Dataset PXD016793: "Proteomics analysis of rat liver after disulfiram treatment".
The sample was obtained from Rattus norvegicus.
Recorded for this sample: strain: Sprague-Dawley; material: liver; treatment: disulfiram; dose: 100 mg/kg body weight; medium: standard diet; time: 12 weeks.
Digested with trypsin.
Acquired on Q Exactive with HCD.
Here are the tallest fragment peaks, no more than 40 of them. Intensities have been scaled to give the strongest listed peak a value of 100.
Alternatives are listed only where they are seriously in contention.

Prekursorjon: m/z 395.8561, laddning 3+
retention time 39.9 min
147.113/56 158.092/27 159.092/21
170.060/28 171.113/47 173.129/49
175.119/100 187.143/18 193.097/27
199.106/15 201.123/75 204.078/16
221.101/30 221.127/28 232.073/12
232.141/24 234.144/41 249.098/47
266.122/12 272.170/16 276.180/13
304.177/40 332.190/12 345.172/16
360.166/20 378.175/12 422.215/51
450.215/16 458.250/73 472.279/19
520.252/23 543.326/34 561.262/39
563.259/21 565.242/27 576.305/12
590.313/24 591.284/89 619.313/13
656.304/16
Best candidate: RFPGYDSESK [firm, 99%]
Molecular formula: C52H76N14O18 | Explained intensity: 24% | Backbone bonds with an ion: 6 of 9 | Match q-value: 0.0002 | From protein: Large ribosomal subunit protein uL18 (Rpl5, P09895) | Residues: 179-188 | Protein's organism: Rattus norvegicus | Precursor neutral mass: 1184.546 Da | Stretches of unproven order: R1-F2, P3-G4, S7-E8
What each peak is: y1 at 147.113 | y2 at 234.144 | y4 at 450.215 | y5 at 565.242 | b2 at 304.177 | b4 at 458.250 | y3-H2O at 345.172 | b6-NH3++ at 360.166 | a2 at 276.180